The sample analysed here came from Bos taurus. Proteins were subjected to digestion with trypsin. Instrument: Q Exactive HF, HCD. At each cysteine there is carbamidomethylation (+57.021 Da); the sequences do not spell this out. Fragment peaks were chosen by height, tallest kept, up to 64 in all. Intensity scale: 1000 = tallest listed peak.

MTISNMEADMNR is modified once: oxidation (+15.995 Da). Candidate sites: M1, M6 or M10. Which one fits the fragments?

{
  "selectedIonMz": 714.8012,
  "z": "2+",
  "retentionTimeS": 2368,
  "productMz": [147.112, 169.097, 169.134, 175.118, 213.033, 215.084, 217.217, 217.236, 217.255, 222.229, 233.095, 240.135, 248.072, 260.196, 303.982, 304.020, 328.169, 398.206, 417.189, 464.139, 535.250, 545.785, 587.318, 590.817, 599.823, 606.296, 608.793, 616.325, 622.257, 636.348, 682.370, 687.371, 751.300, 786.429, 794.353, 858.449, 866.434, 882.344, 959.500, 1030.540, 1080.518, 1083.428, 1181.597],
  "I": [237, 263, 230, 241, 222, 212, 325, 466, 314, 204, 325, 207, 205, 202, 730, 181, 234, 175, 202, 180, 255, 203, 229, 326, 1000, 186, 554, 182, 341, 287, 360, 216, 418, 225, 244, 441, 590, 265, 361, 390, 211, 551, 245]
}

Judged by y5 at 622.257 and y6 at 751.300, the fit is to M10 and not to M6. Supporting ion data: y5 at 622.257, y6 at 751.300 and y9 at 1083.428. Fit: M10, not M1. The modification is on M10: MTISNMEADM[Oxidation]NR.

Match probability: 0.99
Peak identities:
175.118,y1
215.084,b2-H2O
233.095,b2
328.169,b3-H2O
622.257,y5
751.300,y6
882.344,y7
1083.428,y9